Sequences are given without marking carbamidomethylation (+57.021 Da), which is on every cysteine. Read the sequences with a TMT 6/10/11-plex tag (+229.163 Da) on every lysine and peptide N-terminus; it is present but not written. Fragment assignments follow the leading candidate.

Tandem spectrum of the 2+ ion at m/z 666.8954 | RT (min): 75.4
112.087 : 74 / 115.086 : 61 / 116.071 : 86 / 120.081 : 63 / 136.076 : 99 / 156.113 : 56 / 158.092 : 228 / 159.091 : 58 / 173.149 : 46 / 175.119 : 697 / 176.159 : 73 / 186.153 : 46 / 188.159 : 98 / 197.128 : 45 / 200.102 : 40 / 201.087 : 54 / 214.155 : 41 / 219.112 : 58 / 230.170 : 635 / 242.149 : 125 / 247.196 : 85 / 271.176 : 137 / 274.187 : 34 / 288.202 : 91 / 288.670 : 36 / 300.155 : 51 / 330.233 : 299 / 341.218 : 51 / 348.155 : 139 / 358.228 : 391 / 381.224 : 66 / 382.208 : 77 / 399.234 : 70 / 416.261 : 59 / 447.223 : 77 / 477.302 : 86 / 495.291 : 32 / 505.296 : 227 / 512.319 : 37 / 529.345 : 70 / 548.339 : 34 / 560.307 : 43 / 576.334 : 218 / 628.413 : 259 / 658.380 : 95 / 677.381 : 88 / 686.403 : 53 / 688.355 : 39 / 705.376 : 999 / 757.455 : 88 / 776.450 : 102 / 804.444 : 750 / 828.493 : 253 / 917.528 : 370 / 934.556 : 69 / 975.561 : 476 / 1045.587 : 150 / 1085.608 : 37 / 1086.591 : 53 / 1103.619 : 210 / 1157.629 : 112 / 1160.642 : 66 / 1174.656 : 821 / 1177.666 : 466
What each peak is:
mz,ion
175.119,y(1)
288.202,y(2)
416.261,y(3)
529.345,y(4)
628.413,y(5)
757.455,y(6)
828.493,y(7)
975.561,y(8)
358.228,b(1)
505.296,b(2)
576.334,b(3)
705.376,b(4)
804.444,b(5)
917.528,b(6)
1045.587,b(7)
158.092,y(1)-NH3
271.176,y(2)-NH3
399.234,y(3)-NH3
512.319,y(4)-NH3
688.355,b(4)-NH3
330.233,a(1)
477.302,a(2)
548.339,a(3)
677.381,a(4)
776.450,a(5)
658.380,precursor-NH3^2
201.087,internal-AE
214.155,internal-LQ-CO
219.112,internal-FA
242.149,internal-LQ
300.155,internal-AEV
341.218,internal-VLQ
348.155,internal-FAE
447.223,internal-FAEV
112.087,imm. R-NH3
120.081,imm. F
230.170,intact tag
Top hit: QFAEVLQLR 99%
Modifications: only the fixed ones | Formula: C58[13C]4H102N15[15N]O16 | Precursor error: -0.1 ppm | Matched intensity: 72% | Organism: Drosophila melanogaster

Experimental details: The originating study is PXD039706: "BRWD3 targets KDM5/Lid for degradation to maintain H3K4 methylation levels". Material from Drosophila melanogaster was analysed. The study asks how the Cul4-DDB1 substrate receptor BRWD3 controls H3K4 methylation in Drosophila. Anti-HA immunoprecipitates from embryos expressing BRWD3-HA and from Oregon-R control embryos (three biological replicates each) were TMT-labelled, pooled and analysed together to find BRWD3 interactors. Digested with trypsin. Which instrument and fragmentation? Orbitrap Fusion and HCD.